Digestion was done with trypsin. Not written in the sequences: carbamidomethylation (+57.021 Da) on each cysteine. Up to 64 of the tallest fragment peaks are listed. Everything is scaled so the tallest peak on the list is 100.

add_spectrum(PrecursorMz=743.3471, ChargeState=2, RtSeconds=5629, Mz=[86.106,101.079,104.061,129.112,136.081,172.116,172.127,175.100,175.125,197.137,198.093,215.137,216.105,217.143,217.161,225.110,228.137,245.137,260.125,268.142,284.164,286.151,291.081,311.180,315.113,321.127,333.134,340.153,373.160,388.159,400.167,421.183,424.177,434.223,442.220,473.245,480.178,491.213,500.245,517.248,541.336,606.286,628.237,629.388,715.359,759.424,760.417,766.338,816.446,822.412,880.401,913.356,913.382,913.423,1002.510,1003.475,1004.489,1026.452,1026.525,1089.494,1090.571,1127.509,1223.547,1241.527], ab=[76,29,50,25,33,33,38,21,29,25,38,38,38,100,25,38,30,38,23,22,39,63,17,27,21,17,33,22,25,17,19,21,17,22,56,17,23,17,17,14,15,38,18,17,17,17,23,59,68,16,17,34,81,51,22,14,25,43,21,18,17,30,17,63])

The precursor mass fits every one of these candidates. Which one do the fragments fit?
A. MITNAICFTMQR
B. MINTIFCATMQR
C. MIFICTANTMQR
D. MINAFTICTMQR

Answer B: MINTIFCATMQR. Per candidate, the matched b and y ions number 4 for A, 9 for B, 5 for C and 4 for D.

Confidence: 0.99
Peak annotations:
imm. R: 129.112
y1: 175.125
a2: 217.143
b2: 245.137
y2-NH3: 286.151
int(IFC): 421.183
y3: 434.223
b4-H2O: 442.220
y4-H2O: 517.248
y5: 606.286
y6: 766.338
b7: 880.401
y7: 913.382
y8: 1026.452
y9: 1127.509
y10-H2O: 1223.547